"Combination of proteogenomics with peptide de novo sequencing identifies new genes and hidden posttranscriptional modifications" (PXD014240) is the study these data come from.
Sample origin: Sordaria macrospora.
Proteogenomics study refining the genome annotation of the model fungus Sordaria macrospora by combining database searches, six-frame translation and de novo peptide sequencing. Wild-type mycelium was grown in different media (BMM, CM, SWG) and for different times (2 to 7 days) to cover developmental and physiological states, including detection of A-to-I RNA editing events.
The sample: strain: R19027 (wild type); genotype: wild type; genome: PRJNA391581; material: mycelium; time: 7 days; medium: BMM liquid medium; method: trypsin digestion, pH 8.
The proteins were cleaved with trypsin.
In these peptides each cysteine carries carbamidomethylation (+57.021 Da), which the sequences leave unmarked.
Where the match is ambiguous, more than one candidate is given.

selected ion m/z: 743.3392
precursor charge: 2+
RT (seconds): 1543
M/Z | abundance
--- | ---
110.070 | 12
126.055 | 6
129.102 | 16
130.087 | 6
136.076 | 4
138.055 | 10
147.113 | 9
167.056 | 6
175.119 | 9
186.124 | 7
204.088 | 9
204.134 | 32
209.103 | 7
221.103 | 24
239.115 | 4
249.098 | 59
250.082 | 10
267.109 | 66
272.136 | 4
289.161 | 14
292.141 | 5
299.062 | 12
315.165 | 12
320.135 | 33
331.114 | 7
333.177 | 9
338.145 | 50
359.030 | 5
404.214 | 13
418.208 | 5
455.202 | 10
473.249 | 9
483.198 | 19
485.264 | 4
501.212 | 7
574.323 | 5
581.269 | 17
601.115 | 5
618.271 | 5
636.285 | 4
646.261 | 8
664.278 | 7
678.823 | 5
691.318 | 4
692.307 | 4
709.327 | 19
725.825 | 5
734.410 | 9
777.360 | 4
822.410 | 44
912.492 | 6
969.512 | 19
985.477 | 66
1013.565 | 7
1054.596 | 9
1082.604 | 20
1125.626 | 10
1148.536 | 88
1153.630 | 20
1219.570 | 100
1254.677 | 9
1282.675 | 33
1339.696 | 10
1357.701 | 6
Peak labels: 175.119 -> y1, 289.161 -> y2, 418.208 -> y3, 581.269 -> y4, 709.327 -> y5, 822.410 -> y6, 985.477 -> y7, 1148.536 -> y8, 1219.570 -> y9, 678.823 -> y10 2+, 267.109 -> b2, 338.145 -> b3, 501.212 -> b4, 664.278 -> b5, 777.360 -> b6, 272.136 -> y2-NH3, 691.318 -> y5-H2O, 692.307 -> y5-NH3, 249.098 -> b2-H2O, 320.135 -> b3-H2O, 483.198 -> b4-H2O, 646.261 -> b5-H2O, 239.115 -> a2, 209.103 -> int(HA), 110.070 -> H immonium, 136.076 -> Y immonium
Interpretation: EHAYYLQYENR
Posterior probability: 0.99
Precursor error: -3.1 ppm; Backbone bonds with an ion: 10 of 10; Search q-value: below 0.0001; Protein: Superoxide dismutase (SMACR_05700, A0A8S8ZSY2); Measured neutral mass: 1484.664 Da; Specificity: one end was not made by the enzyme; Order not fixed by the main ion series: none